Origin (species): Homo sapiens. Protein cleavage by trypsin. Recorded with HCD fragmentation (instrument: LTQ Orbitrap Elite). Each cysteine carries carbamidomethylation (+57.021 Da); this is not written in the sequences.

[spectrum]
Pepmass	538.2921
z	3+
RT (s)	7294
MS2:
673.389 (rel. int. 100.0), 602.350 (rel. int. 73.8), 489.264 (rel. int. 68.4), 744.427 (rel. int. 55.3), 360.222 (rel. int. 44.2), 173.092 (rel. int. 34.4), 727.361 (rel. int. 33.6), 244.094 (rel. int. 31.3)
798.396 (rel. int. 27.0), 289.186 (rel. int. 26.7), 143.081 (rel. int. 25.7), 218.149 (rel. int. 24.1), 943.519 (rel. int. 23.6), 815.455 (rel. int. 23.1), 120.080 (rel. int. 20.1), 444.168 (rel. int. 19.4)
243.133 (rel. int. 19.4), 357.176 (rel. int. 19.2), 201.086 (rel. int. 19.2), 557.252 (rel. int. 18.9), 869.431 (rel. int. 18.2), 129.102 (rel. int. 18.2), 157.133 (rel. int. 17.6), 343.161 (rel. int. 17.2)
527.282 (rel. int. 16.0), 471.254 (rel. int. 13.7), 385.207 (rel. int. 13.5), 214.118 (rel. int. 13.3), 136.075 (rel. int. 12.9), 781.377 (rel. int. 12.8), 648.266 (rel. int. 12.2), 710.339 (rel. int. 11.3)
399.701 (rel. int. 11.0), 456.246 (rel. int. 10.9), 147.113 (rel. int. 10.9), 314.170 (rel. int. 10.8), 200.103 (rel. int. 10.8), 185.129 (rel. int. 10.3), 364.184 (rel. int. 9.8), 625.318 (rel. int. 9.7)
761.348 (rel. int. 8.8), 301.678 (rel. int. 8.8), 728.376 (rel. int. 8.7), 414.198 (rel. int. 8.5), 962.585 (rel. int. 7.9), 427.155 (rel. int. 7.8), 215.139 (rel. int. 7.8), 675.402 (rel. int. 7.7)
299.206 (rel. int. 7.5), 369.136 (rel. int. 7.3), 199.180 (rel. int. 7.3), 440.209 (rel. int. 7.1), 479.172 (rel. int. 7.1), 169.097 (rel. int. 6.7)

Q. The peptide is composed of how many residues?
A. A total of 17 residues.

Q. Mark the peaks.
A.
147.113,y1 +K
218.149,y2 +A
289.186,y3 +A
360.222,y4 +A
489.264,y5 +E
602.350,y6 +I
301.678,y6++
673.389,y7 +A
744.427,y8 +A
815.455,y9 +A
943.519,y11 +GA
201.086,b2 +AE
444.168,b4 +NE
557.252,b5 +L
727.361,b7 +LG
798.396,b8 +A
869.431,b9 +A
129.102,y1-H2O
471.254,y5-H2O
710.339,b7-NH3
781.377,b8-NH3
173.092,a2
143.081,internal AA
157.133,internal AI-CO
185.129,internal AI
200.103,internal GAA
214.118,internal AAA
215.139,internal EL-CO
243.133,internal EL
244.094,internal EN
314.170,internal AIE
343.161,internal EAAA
357.176,internal NEL
385.207,internal AAIE

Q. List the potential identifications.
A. AENELLGAAAAIEAAAK
Confidence: almost certain